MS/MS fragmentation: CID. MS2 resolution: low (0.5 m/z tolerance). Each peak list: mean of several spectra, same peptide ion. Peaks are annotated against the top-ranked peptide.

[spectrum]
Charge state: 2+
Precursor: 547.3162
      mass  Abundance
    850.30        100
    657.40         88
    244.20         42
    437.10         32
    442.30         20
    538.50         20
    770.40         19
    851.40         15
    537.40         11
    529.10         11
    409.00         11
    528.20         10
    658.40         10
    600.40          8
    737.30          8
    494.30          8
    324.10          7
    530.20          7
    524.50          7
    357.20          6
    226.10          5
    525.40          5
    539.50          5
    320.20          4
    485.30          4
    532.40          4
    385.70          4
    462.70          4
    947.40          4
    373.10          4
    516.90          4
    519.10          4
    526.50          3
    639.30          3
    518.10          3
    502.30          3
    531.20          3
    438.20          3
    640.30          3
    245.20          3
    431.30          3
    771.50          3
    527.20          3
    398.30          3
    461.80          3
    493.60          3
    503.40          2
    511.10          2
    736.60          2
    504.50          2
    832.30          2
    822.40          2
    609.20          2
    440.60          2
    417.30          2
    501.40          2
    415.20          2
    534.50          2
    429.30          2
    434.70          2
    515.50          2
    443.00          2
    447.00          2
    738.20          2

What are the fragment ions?
y2+ +PK = 244.20; y3+ +I = 357.20; y4+ +Q = 485.30; y5+ +D = 600.40; y6+ +G = 657.40; y7+ +L = 770.40; y8++ +L = 442.30; b3+ +Q[Gln->pyro-Glu]VL = 324.10; b4+ +L = 437.10; b5+ +G = 494.30; b6+ +D = 609.20; b7+ +Q = 737.30; b8+ +I = 850.30; b9+ +P = 947.40; y2-H2O+ = 226.10; y6-H2O+ = 639.30; precursor-H2O++ = 538.50; b4+ iso1 = 438.20; y6+ iso1 = 658.40; b7+ iso1 = 738.20; y7+ iso1 = 771.50; b8+ iso1 = 851.40

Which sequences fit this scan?
Q[Gln->pyro-Glu]VLLGDQIPK, confident, 99%

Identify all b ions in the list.
b3, b4, b5, b6, b7, b8 and b9.